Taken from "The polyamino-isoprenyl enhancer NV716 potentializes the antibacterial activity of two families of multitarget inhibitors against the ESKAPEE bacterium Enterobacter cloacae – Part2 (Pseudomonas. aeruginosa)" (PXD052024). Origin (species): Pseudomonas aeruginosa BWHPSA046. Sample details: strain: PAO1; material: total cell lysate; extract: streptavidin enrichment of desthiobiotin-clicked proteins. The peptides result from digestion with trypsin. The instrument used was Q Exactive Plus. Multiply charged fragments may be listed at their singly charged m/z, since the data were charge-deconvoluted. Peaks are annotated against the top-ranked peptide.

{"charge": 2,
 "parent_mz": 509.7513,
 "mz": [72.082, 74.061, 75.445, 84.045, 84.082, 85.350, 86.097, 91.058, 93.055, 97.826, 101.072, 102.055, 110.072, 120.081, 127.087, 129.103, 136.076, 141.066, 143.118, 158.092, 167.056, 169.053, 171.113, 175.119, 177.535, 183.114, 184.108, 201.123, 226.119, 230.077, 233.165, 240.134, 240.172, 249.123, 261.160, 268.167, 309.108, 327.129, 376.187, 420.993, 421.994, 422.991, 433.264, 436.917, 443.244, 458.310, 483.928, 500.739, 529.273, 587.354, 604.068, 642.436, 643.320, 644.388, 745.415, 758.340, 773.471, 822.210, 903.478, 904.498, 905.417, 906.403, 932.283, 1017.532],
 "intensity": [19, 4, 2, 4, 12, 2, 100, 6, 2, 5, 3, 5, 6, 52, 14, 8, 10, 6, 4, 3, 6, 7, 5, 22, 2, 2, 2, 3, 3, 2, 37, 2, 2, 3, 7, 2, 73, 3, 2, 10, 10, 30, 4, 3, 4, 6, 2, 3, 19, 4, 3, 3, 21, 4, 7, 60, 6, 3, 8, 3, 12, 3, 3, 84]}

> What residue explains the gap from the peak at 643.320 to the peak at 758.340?
Delta = 115.020; match: aspartate (D) (residue mass 115.027).

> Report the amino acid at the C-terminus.
Residue: arginine (R).

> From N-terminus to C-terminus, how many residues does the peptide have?
8 residues in total.

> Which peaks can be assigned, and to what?
175.12	y1+
529.27	y4+
643.32	y5+
758.34	y6+
905.42	y7+
261.16	b2+
376.19	b3+
158.09	y1-NH3+
233.17	a2+
226.12	int. PQ
230.08	int. DN
327.13	int. DNP
84.05	immonium E-H2O
86.10	immonium L/I
101.07	immonium Q
102.06	immonium E
120.08	immonium F

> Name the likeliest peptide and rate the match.
LFDNPQER
Est. probability: 0.98

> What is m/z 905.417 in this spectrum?
m/z 905.417 is labelled y7+, which refers to the last 7 residues (FDNPQER), charge 1+.

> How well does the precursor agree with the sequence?
Calculated m/z 509.7513 implies an error of +0.1 ppm.

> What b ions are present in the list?
b2 and b3.

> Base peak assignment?
The peak at m/z 86.097 comes from immonium L/I, that is, the immonium ion of leucine or isoleucine.